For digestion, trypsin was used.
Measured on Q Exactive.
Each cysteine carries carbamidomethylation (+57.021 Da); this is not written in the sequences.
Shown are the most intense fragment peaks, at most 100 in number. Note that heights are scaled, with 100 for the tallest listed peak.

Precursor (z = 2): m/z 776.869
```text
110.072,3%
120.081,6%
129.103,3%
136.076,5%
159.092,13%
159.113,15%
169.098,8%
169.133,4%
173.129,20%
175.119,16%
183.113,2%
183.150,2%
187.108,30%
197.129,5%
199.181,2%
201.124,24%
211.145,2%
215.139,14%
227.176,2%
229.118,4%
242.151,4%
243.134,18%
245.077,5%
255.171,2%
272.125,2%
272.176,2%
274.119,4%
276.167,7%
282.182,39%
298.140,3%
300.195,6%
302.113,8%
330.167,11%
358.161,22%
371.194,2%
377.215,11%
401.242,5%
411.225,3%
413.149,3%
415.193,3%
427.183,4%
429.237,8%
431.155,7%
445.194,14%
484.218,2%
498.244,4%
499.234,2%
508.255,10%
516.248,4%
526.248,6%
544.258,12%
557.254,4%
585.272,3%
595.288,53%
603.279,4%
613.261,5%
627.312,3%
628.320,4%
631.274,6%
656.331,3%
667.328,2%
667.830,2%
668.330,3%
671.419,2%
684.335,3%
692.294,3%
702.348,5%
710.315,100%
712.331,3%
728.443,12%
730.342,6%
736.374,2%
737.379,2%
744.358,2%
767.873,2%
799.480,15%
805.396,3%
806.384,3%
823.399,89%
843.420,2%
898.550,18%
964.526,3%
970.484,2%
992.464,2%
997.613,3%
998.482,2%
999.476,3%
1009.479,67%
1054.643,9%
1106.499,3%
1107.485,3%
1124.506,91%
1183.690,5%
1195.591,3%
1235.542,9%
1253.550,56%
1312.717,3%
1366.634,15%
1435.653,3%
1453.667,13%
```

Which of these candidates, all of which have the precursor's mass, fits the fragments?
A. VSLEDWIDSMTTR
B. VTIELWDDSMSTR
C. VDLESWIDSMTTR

Option A: VSLEDWIDSMTTR. Number of matched b and y ions: 18 for A, 4 for B and 13 for C.

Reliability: 99%
Identified fragments:
mz,ion
175.119,y1
276.167,y2
377.215,y3
508.255,y4
595.288,y5
710.315,y6
823.399,y7
1009.479,y8
1124.506,y9
1253.550,y10
1366.634,y11
1453.667,y12
187.108,b2
300.195,b3
429.237,b4
544.258,b5
730.342,b6
843.420,b7
805.396,y7-H2O
1106.499,y9-H2O
1107.485,y9-NH3
1235.542,y10-H2O
1435.653,y12-H2O
169.098,b2-H2O
282.182,b3-H2O
411.225,b4-H2O
526.248,b5-H2O
712.331,b6-H2O
159.113,a2
401.242,a4
702.348,a6
173.129,internal SL-CO
183.113,internal SL-H2O
201.124,internal SL
215.139,internal LE-CO
229.118,internal ID
243.134,internal LE
245.077,internal ED
274.119,internal DW-CO
302.113,internal DW
330.167,internal SLE
358.161,internal LED
413.149,internal EDW-H2O
415.193,internal DWI
431.155,internal EDW
445.194,internal SLED
159.092,Imm-W